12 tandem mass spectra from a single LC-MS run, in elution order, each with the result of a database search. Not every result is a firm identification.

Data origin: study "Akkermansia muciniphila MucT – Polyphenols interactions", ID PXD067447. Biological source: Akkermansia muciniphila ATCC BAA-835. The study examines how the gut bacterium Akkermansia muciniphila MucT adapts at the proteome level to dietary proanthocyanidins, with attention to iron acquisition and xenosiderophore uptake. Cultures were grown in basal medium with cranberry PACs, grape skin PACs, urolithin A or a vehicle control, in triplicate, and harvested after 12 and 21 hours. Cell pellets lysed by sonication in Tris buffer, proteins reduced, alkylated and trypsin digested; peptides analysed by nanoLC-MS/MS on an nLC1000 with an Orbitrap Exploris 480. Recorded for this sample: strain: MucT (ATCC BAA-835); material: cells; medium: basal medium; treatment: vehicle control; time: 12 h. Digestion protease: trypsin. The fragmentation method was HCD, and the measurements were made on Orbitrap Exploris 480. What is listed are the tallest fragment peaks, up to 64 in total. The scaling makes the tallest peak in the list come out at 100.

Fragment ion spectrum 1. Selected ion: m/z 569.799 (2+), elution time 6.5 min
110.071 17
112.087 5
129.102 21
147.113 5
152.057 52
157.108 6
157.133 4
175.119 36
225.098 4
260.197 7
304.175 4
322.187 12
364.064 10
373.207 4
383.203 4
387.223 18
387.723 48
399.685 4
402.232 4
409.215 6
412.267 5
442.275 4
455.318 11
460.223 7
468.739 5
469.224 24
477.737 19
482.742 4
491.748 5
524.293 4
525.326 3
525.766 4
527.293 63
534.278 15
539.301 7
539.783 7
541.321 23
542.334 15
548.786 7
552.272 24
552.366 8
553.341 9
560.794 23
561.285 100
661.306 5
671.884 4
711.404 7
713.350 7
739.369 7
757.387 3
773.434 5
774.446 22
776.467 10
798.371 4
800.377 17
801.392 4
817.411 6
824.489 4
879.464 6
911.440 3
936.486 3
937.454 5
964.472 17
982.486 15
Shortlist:
1. ALHSC[Propionamide]PQRR - 0.75
Explained peaks:
* 110.071 = immonium H
* 112.087 = immonium R-NH3
* 157.108 = y(1)-H2O
* 157.133 = a(2)
* 175.119 = y(1)
* 225.098 = internal-HS
* 304.175 = b(3)-H2O
* 322.187 = b(3)
* 409.215 = b(4)
* 469.224 = y(7)-NH3²⁺
* 477.737 = y(7)²⁺
* 482.742 = b(8)²⁺
* 525.766 = y(8)-NH3²⁺
* 534.278 = y(8)²⁺
* 539.301 = y(4)-NH3
* 560.794 = parent-H2O²⁺
* 561.285 = parent-NH3²⁺
* 713.350 = y(5)-NH3
* 800.377 = y(6)-NH3
* 817.411 = y(6)
* 936.486 = a(8)
* 964.472 = b(8)

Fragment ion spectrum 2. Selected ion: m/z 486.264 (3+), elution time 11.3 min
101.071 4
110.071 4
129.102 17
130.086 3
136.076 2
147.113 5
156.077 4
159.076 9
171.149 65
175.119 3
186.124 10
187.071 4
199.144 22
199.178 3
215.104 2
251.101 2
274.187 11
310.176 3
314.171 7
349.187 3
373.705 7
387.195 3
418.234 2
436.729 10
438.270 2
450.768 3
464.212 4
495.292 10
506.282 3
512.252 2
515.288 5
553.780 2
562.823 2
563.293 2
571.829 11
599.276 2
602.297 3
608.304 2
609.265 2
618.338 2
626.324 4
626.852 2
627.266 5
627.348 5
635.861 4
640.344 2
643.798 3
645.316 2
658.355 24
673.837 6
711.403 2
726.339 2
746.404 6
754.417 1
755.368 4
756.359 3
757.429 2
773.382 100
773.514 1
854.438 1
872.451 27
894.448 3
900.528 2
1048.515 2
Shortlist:
1. DAQLESGDRKPIK - 0.90
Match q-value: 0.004
Explained peaks:
* 101.071 = immonium Q
* 129.102 = y(1)-H2O
* 130.086 = y(1)-NH3
* 147.113 = y(1)
* 159.076 = a(2)
* 187.071 = b(2)
* 450.768 = y(8)²⁺
* 506.282 = y(9)-H2O²⁺
* 515.288 = y(9)²⁺
* 562.823 = y(10)-H2O²⁺
* 571.829 = y(10)²⁺
* 626.852 = y(11)-H2O²⁺
* 627.266 = b(6)-NH3
* 627.348 = y(11)-NH3²⁺
* 635.861 = y(11)²⁺
* 900.528 = y(8)

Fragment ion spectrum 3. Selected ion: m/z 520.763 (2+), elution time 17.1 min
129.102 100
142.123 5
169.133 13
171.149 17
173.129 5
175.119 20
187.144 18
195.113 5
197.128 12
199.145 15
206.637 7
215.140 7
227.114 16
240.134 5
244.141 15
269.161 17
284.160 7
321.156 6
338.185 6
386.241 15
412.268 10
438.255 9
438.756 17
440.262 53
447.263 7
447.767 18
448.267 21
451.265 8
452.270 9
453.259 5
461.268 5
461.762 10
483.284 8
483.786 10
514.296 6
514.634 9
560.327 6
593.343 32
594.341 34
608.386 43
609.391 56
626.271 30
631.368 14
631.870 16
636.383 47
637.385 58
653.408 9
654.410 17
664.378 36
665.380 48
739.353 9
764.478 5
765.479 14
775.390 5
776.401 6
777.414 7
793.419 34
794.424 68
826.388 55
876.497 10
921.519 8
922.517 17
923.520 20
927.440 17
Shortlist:
1. LTSINC[Propionamide]YR - 0.75
Explained peaks:
* 175.119 = y(1)
* 187.144 = a(2)
* 197.128 = b(2)-H2O
* 215.140 = b(2)
* 284.160 = b(3)-H2O
* 321.156 = y(2)-NH3
* 338.185 = y(2)
* 626.271 = y(4)
* 739.353 = y(5)
* 826.388 = y(6)
* 927.440 = y(7)

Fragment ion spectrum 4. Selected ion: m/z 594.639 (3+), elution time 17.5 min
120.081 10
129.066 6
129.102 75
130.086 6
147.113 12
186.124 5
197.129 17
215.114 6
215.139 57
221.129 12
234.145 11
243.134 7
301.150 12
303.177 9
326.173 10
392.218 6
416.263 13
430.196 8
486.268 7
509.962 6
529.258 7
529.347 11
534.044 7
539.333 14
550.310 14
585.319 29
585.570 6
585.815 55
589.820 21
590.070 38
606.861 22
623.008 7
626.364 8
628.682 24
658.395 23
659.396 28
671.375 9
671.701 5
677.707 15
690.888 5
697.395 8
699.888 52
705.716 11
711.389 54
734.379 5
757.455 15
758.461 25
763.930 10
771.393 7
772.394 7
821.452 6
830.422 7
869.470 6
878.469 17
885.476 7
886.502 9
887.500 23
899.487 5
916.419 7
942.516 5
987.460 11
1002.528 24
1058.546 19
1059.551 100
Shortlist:
1. MEGIRAEEAPASPAPVR picked at isotope +1 - 0.65
Explained peaks:
* 186.124 = y(3)²⁺
* 539.333 = y(5)
* 626.364 = y(6)
* 697.395 = y(7)
* 916.419 = b(8)
* 987.460 = b(9)

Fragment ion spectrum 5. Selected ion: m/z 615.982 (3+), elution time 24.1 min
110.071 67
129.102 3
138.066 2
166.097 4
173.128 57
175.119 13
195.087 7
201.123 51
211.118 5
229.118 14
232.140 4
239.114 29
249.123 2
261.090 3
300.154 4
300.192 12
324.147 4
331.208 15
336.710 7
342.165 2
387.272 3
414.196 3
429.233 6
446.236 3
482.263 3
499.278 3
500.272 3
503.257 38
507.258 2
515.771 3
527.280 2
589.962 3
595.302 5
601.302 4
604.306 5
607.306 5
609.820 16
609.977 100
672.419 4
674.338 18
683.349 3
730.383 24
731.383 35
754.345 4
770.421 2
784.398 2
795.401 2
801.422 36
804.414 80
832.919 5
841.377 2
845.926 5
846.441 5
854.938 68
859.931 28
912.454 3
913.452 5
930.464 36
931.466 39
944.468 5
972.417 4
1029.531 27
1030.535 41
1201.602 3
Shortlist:
1. HTFIEGSIC[Propionamide]DRELVR - 0.75
Explained peaks:
* 110.071 = immonium H
* 173.128 = internal-SI-CO
* 175.119 = y(1)
* 201.123 = internal-SI
* 211.118 = a(2)
* 239.114 = b(2)
* 249.123 = internal-TF
* 300.154 = internal-IEG
* 336.710 = y(5)²⁺
* 387.272 = y(3)
* 601.302 = y(10)-NH3²⁺
* 609.820 = y(10)²⁺
* 609.977 = parent-H2O³⁺
* 672.419 = y(5)
* 674.338 = y(11)²⁺
* 754.345 = b(7)-H2O
* 770.421 = y(6)-NH3
* 795.401 = y(13)-H2O²⁺
* 804.414 = y(13)²⁺
* 845.926 = y(14)-H2O²⁺
* 854.938 = y(14)²⁺
* 944.468 = y(7)-NH3
* 1201.602 = y(10)-NH3

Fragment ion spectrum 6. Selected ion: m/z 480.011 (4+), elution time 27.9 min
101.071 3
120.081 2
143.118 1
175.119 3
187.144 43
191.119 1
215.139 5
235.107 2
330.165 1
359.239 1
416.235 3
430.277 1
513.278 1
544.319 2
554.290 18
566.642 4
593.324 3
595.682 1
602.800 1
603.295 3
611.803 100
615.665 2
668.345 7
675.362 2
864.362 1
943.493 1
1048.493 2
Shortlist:
1. AFLRQDPDRILVGEMR picked at isotope +1 - 0.55
Explained peaks:
* 101.071 = immonium Q
* 120.081 = immonium F
* 175.119 = y(1)
* 191.119 = a(2)
* 566.642 = y(14)³⁺
* 593.324 = y(10)²⁺
* 615.665 = y(15)³⁺

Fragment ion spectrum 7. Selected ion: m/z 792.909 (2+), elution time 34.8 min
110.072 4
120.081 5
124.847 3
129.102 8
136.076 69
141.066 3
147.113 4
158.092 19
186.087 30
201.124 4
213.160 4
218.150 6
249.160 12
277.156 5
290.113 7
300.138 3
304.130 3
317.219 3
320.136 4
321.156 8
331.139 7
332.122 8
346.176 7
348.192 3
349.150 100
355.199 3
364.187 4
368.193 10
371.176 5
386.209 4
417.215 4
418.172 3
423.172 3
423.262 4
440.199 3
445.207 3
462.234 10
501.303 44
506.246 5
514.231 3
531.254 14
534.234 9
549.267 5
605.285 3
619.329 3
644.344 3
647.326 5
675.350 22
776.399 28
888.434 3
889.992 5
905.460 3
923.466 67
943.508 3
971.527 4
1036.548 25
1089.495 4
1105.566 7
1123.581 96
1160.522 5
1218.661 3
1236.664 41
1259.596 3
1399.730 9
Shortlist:
1. NAYISIFTC[Propionamide]PSVAK - 0.90
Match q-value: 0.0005
Explained peaks:
* 120.081 = immonium F
* 129.102 = y(1)-H2O
* 136.076 = immonium Y
* 147.113 = y(1)
* 158.092 = a(2)
* 186.087 = b(2)
* 201.124 = y(2)-NH3
* 218.150 = y(2)
* 249.160 = internal-YI-CO
* 277.156 = internal-YI
* 317.219 = y(3)
* 321.156 = a(3)
* 331.139 = b(3)-H2O
* 332.122 = b(3)-NH3
* 346.176 = internal-YIS-H2O
* 348.192 = internal-AYI
* 349.150 = b(3)
* 355.199 = internal-PSVA
* 364.187 = internal-YIS
* 423.172 = internal-FTC[Propionamide]
* 445.207 = b(4)-NH3
* 462.234 = b(4)
* 501.303 = y(5)
* 531.254 = b(5)-H2O
* 549.267 = b(5)
* 644.344 = b(6)-H2O
* 675.350 = y(6)
* 776.399 = y(7)
* 905.460 = y(8)-H2O
* 923.466 = y(8)
* 1036.548 = y(9)
* 1105.566 = y(10)-H2O
* 1123.581 = y(10)
* 1218.661 = y(11)-H2O
* 1236.664 = y(11)
* 1399.730 = y(12)

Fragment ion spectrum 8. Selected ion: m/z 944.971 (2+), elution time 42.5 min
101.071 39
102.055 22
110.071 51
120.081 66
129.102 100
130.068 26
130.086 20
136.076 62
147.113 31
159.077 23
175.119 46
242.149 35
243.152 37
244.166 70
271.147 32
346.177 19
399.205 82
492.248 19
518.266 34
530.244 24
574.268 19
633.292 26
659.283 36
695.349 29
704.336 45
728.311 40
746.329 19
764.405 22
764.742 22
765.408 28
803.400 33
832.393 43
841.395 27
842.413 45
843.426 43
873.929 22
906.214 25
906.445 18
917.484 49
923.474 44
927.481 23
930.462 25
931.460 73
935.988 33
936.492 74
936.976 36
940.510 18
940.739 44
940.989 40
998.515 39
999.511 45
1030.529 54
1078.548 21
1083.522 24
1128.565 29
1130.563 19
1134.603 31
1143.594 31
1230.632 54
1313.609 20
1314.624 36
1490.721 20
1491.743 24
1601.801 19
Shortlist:
1. [Delta:H(2)C(2)]-MIQMESLVQVADNTGAR - 0.90
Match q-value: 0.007
Explained peaks:
* 101.071 = immonium Q
* 102.055 = immonium E
* 130.068 = a(1)
* 175.119 = y(1)
* 243.152 = a(2)
* 271.147 = b(2)
* 399.205 = b(3)
* 518.266 = y(5)
* 530.244 = b(4)
* 633.292 = y(6)
* 659.283 = b(5)
* 704.336 = y(7)
* 728.311 = b(6)-H2O
* 746.329 = b(6)
* 803.400 = y(8)
* 841.395 = b(7)-H2O
* 931.460 = y(9)
* 1030.529 = y(10)
* 1143.594 = y(11)
* 1230.632 = y(12)
* 1490.721 = y(14)

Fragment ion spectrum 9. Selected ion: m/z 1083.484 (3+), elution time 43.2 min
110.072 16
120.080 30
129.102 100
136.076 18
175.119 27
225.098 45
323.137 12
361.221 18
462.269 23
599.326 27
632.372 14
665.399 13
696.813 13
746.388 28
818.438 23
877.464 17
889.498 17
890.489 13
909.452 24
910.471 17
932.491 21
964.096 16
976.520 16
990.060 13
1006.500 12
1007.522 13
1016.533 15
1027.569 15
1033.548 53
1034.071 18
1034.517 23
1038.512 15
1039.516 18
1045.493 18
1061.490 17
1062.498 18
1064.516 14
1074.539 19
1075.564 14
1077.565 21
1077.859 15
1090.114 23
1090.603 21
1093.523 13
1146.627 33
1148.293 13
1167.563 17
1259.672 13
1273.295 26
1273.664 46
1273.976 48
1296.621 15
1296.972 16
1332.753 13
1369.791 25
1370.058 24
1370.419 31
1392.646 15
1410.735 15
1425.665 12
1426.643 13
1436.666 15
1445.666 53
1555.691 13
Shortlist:
1. DDKPYEDSITLDVAMEEEEEYFHTSVR picked at isotope +1 - 0.90
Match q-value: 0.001
Explained peaks:
* 110.072 = immonium H
* 120.080 = immonium F
* 136.076 = immonium Y
* 175.119 = y(1)
* 361.221 = y(3)
* 462.269 = y(4)
* 599.326 = y(5)
* 696.813 = b(12)²⁺
* 746.388 = y(6)
* 909.452 = y(7)
* 1038.512 = y(8)
* 1039.516 = y(8)+i
* 1167.563 = y(9)

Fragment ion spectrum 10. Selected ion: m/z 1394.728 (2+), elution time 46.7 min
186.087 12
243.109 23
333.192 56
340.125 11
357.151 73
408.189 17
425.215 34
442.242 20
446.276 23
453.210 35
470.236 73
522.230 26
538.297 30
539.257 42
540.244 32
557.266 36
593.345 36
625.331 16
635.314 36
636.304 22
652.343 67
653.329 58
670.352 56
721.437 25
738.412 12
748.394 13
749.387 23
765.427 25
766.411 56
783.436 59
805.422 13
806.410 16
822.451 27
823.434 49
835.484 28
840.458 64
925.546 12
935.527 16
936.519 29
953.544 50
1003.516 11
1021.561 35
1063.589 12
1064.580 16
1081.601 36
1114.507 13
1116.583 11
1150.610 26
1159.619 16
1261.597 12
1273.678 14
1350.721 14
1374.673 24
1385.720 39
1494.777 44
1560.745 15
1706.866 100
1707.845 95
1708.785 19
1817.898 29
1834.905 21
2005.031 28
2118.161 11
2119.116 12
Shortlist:
1. NGANISLLGIQPDGSSIEWNKFIWK picked at isotope +1 - 0.98
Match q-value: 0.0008
Explained peaks:
* 186.087 = internal-AN
* 243.109 = b(3)
* 333.192 = y(2)
* 340.125 = b(4)-NH3
* 357.151 = b(4)
* 442.242 = a(5)
* 446.276 = y(3)
* 453.210 = b(5)-NH3
* 470.236 = b(5)
* 539.257 = b(6)-H2O
* 540.244 = b(6)-NH3
* 557.266 = b(6)
* 593.345 = y(4)
* 652.343 = b(7)-H2O
* 653.329 = b(7)-NH3
* 670.352 = b(7)
* 721.437 = y(5)
* 765.427 = b(8)-H2O
* 766.411 = b(8)-NH3
* 783.436 = b(8)
* 822.451 = b(9)-H2O
* 823.434 = b(9)-NH3
* 835.484 = y(6)
* 840.458 = b(9)
* 925.546 = a(10)
* 935.527 = b(10)-H2O
* 936.519 = b(10)-NH3
* 953.544 = b(10)
* 1021.561 = y(7)
* 1063.589 = b(11)-H2O
* 1064.580 = b(11)-NH3
* 1081.601 = b(11)
* 1150.610 = y(8)
* 1159.619 = y(20)²⁺
* 1385.720 = parent-NH3²⁺
* 1494.777 = y(12)
* 1706.866 = y(14)
* 1817.898 = y(15)-NH3
* 1834.905 = y(15)
* 2005.031 = y(17)

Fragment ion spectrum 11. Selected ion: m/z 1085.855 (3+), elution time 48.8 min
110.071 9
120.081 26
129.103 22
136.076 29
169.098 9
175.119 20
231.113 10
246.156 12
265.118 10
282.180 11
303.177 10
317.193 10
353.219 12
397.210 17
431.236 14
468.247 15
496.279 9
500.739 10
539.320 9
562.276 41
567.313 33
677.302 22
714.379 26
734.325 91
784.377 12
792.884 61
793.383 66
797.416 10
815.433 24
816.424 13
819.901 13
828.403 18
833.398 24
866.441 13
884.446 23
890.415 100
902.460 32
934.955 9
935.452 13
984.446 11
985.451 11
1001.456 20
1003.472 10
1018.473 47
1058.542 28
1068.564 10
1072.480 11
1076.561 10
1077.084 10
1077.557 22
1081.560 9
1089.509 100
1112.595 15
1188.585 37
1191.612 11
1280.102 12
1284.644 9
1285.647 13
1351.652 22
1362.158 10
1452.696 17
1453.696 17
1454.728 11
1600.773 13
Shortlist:
1. APLADVFTSPLGDENGAFTYVAQGVGDMNAAR picked at isotope +1 - 0.99
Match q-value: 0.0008
Explained peaks:
* 120.081 = immonium F
* 136.076 = immonium Y
* 169.098 = b(2)
* 175.119 = y(1)
* 246.156 = y(2)
* 265.118 = internal-TY
* 282.180 = b(3)
* 317.193 = y(3)
* 353.219 = b(4)
* 397.210 = internal-PLAD
* 431.236 = y(4)
* 468.247 = b(5)
* 496.279 = internal-PLADV
* 500.739 = y(10)-H2O²⁺
* 539.320 = a(6)
* 562.276 = y(5)
* 567.313 = b(6)
* 677.302 = y(6)
* 714.379 = b(7)
* 734.325 = y(7)
* 797.416 = b(8)-H2O
* 815.433 = b(8)
* 833.398 = y(8)
* 884.446 = b(9)-H2O
* 890.415 = y(9)
* 902.460 = b(9)
* 1001.456 = y(10)-NH3
* 1018.473 = y(10)
* 1072.480 = y(11)-NH3
* 1089.509 = y(11)
* 1112.595 = b(11)
* 1188.585 = y(12)
* 1284.644 = b(13)
* 1285.647 = b(13)+i
* 1351.652 = y(13)
* 1452.696 = y(14)
* 1453.696 = y(14)+i

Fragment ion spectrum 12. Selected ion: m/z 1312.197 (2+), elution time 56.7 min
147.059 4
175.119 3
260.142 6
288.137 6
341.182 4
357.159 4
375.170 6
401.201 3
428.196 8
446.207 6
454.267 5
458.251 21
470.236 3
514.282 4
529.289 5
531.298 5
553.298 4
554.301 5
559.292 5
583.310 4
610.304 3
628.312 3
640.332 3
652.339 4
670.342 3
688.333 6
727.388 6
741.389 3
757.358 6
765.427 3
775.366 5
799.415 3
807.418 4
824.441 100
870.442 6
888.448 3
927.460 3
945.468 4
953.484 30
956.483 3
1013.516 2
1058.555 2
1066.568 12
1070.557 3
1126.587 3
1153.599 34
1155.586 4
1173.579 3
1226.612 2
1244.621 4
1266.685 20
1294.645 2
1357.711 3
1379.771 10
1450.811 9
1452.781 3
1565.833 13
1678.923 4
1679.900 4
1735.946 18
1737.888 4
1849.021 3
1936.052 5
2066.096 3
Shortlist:
1. C[Propionamide]LSALESLGLDALLSIEPPTAPWR - 0.75
Explained peaks:
* 147.059 = a(1)
* 175.119 = y(1)
* 260.142 = a(2)
* 288.137 = b(2)
* 357.159 = b(3)-H2O
* 375.170 = b(3)
* 401.201 = internal-SALE
* 428.196 = b(4)-H2O
* 446.207 = b(4)
* 458.251 = y(3)
* 529.289 = y(4)
* 531.298 = a(5)
* 559.292 = b(5)
* 688.333 = b(6)
* 727.388 = y(6)
* 757.358 = b(7)-H2O
* 775.366 = b(7)
* 807.418 = y(7)-NH3
* 824.441 = y(7)
* 870.442 = b(8)-H2O
* 888.448 = b(8)
* 927.460 = b(9)-H2O
* 945.468 = b(9)
* 953.484 = y(8)
* 1058.555 = b(10)
* 1066.568 = y(9)
* 1153.599 = y(10)
* 1173.579 = b(11)
* 1226.612 = b(12)-H2O
* 1244.621 = b(12)
* 1266.685 = y(11)
* 1357.711 = b(13)
* 1379.771 = y(12)
* 1450.811 = y(13)
* 1452.781 = b(14)-H2O
* 1565.833 = y(14)
* 1678.923 = y(15)
* 1735.946 = y(16)
* 1849.021 = y(17)
* 1936.052 = y(18)